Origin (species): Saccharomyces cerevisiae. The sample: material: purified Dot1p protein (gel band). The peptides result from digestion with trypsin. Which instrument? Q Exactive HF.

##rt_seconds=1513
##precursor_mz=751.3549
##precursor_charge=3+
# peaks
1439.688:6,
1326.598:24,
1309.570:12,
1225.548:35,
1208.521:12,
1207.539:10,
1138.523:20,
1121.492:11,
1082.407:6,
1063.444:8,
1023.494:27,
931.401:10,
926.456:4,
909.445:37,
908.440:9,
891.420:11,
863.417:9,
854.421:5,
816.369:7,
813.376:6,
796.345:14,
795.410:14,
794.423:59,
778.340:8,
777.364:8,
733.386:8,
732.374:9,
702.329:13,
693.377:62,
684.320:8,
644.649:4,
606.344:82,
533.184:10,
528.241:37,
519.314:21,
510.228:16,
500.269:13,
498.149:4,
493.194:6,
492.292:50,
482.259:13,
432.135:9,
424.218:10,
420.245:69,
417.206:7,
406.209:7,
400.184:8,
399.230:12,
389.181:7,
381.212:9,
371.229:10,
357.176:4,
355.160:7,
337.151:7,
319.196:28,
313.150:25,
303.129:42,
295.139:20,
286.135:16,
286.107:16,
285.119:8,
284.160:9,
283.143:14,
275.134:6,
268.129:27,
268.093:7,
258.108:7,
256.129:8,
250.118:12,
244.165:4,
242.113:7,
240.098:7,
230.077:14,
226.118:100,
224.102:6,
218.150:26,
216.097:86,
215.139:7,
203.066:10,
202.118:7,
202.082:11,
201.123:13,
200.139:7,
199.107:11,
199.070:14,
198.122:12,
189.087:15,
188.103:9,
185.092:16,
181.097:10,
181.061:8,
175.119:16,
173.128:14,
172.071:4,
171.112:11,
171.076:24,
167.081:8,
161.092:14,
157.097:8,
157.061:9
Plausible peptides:
- TNSPQPTSLTSDNDTSSVTTAK, confident
Modifications: none
Formula: C90H150N26O41
Error: -1.0 ppm
Cleavages seen: 17 of 21
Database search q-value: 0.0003
Organism: Saccharomyces cerevisiae
Measured neutral mass: 2251.043 Da
Identified fragments:
| m/z | ion |
|---|---|
| 218.150 | y2+ |
| 319.196 | y3+ |
| 420.245 | y4+ |
| 519.314 | y5+ |
| 606.344 | y6+ |
| 693.377 | y7+ |
| 794.423 | y8+ |
| 909.445 | y9+ |
| 1023.494 | y10+ |
| 1138.523 | y11+ |
| 1225.548 | y12+ |
| 1326.598 | y13+ |
| 1439.688 | y14+ |
| 216.097 | b2+ |
| 303.129 | b3+ |
| 400.184 | b4+ |
| 528.241 | b5+ |
| 813.376 | b8+ |
| 926.456 | b9+ |
| 200.139 | y2-H2O+ |
| 201.123 | y2-NH3+ |
| 1121.492 | y11-NH3+ |
| 1207.539 | y12-H2O+ |
| 1208.521 | y12-NH3+ |
| 1309.570 | y13-NH3+ |
| 199.070 | b2-NH3+ |
| 285.119 | b3-H2O+ |
| 286.107 | b3-NH3+ |
| 510.228 | b5-H2O+ |
| 796.345 | b8-NH3+ |
| 908.440 | b9-H2O+ |
| 188.103 | a2+ |
| 275.134 | a3+ |
| 157.097 | int(SP-CO) |
| 161.092 | int(TS-CO) |
| 167.081 | int(SP-H2O) |
| 171.076 | int(TS-H2O) |
| 171.112 | int(PT-CO) |
| 181.097 | int(PT-H2O) |
| 185.092 | int(SP) |
| 189.087 | int(TS) |
| 198.122 | int(PQ-CO) |
| 199.107 | int(PT) |
| 202.082 | int(NS) |
| 203.066 | int(SD) |
| 215.139 | int(LT) |
| 226.118 | int(PQ) |
| 230.077 | int(DN) |
| 295.139 | int(SPQ-H2O) |
| 313.150 | int(SPQ) |
| 424.218 | int(PQPT) |
| 432.135 | int(SDND) |
| 500.269 | int(PTSLT) |